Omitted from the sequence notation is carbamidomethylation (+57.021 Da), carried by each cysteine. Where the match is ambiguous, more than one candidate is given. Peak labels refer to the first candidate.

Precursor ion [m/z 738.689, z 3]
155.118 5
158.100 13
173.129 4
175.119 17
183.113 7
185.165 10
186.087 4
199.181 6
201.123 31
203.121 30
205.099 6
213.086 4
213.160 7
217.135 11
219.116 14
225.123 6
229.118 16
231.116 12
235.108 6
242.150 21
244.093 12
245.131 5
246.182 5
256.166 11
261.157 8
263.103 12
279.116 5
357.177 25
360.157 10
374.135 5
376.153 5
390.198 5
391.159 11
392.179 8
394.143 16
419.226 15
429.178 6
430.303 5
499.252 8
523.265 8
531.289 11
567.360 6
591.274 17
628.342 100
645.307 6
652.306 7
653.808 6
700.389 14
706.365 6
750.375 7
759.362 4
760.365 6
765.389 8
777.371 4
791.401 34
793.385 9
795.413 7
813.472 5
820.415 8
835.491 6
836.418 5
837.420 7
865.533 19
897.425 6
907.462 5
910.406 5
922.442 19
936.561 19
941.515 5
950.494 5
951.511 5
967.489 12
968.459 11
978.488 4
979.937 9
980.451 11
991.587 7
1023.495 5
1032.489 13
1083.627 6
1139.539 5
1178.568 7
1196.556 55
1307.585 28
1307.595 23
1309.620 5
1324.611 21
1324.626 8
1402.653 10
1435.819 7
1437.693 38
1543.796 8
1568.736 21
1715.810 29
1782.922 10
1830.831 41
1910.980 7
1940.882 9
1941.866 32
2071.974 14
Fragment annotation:
m/z 261.16: y3
m/z 419.23: y5
m/z 591.27: y7
m/z 820.42: y9
m/z 967.49: y10
m/z 1139.54: y12
m/z 1196.56: y13
m/z 1324.61: y14
m/z 1437.69: y15
m/z 1568.74: y16
m/z 1715.81: y17
m/z 1830.83: y18
m/z 979.94: y19^2
m/z 2071.97: y20
m/z 256.17: b2
m/z 499.25: b4
m/z 777.37: b6
m/z 1307.59: y14-NH3
m/z 653.81: y14-H2O^2
m/z 1940.88: y19-H2O
m/z 1941.87: y19-NH3
m/z 968.46: b18-H2O^2
m/z 357.18: int. IQD
m/z 391.16: int. QDF
m/z 394.14: int. DFM
Sequences that fit:
- [Carbamyl]-VIQDFMIQGGDFTKGDGTGGK 60%
Precursor neutral mass: 2213.045 Da

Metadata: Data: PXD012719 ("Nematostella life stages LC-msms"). Taxon: Nematostella vectensis. Peptides were generated by digestion with trypsin. The experiment used Q Exactive as its mass spectrometer. Processing: isotope clusters collapsed and converted to charge 1; other peaks left as measured.